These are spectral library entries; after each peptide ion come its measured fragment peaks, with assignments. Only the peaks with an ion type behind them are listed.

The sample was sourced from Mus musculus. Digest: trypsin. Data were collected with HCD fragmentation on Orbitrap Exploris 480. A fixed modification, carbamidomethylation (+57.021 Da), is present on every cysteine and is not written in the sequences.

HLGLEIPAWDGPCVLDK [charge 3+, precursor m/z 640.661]
110.071   37.70 (immonium H)
129.103   39.70 (y1-H2O)
130.086   20.81 (y1-NH3)
147.113   42.98 (y1)
159.092   93.87 (immonium W)
308.173   12.18 (b3)
355.180   12.04 (PAW internal)
357.159   13.09 (PCV internal)
550.297   57.21 (b5)
629.304   25.52 (y11^2+)
663.387   100.00 (b6)
676.830   52.77 (y12-H2O^2+)
731.372   14.79 (y6)
788.399   54.69 (y7)
831.472   48.20 (b8)
903.425   66.80 (y8)
1089.485   24.36 (y9)
Posterior probability: 0.99